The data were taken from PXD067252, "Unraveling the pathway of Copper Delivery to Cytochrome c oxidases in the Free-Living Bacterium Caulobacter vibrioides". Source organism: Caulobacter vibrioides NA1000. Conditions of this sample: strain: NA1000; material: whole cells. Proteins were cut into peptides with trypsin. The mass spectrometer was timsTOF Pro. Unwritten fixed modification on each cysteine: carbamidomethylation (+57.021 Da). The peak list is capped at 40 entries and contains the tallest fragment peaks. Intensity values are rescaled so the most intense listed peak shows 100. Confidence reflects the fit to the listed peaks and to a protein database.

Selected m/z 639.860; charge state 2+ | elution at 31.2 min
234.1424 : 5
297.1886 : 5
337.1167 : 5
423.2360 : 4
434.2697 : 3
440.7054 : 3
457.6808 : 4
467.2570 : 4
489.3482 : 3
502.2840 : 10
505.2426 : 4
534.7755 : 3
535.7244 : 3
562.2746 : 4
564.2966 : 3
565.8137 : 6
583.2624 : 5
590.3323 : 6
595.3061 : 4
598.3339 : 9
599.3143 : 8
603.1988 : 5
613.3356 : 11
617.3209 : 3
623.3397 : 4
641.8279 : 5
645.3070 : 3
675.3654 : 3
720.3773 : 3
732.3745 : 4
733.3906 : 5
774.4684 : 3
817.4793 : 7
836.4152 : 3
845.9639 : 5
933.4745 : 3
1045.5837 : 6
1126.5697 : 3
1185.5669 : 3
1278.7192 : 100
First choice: RFGGSGLGLSISK [90%]
PTMs: none
Molecular formula: C56H95N17O17
Calculated mass: 1277.7092 Da
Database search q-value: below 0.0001
From protein: Sensory/regulatory protein RpfC (CCNA_02752, A0A0H3CD08)
Organism: Caulobacter vibrioides
Peak annotations: 234.1424 (y2); 423.2360 (b9²⁺); 505.2426 (b5); 562.2746 (b6); 675.3654 (b7); 732.3745 (b8); 774.4684 (y8); 1045.5837 (b11); 1278.7192 (precursor)